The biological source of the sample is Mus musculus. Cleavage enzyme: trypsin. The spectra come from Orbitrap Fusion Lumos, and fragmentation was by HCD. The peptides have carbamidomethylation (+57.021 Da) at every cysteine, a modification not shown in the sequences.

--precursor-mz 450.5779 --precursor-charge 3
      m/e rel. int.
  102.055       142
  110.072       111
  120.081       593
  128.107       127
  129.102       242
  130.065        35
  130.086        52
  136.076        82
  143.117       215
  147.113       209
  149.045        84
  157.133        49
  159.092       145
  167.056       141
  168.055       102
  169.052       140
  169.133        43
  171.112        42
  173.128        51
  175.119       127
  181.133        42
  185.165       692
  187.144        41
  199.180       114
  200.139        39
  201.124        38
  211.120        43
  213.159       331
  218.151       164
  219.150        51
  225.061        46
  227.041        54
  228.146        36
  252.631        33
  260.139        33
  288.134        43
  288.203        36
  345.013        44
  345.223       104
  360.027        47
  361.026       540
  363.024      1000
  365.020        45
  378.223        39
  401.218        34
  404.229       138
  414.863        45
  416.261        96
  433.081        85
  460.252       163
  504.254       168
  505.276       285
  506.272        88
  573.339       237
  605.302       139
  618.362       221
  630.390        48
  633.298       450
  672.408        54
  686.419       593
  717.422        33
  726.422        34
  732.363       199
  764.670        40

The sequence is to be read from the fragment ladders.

Given a precursor m/z of 450.5779 and a charge of 3+, the neutral mass equals 1348.712 Da.

The y series goes from the C-terminus, and its starting value is water plus a proton (19.018):
y1 147.113: +128.095 = K
y2 218.151: +71.038 = A
y3 404.229: +186.078 = W
y4 505.276: +101.047 = T
y5 618.362: +113.086 = L/I
y6 717.422: +99.060 = V
Remainder from the last y ion to MH+: 632.30 = a gap, left open

Reading the b ions from the N-terminus, with a proton (1.007) as the start:
b2 228.146: +227.139 = a gap that fits A + R, or L/I + N, or Q + V (order open)
b4 504.254: +276.108 = a gap that fits E + F (order open)
b5 633.298: +129.044 = E
b6 732.363: +99.065 = V

That gives <gap 227.139><gap 276.108>EVLTWAK; these steps do not settle the rest. Mass does not tell L from I, so L stands for either.

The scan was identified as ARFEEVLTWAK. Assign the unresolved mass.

The gap of 227.139 is AR, calculated 227.138.
The gap of 276.108 is FE, calculated 276.111.
Total: 1348.714 Da calculated, 1348.712 Da from the precursor.

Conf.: 99%
Matched peaks:
102.055: imm. E
120.081: imm. F
129.102: y1-H2O
130.086: y1-NH3
147.113: y1
159.092: imm. W
200.139: y2-H2O
201.124: y2-NH3
211.120: b2-NH3
218.151: y2
228.146: b2
252.631: b4++
401.218: internal LTW
404.229: y3
504.254: b4
505.276: y4
605.302: a5
618.362: y5
633.298: b5
717.422: y6
732.363: b6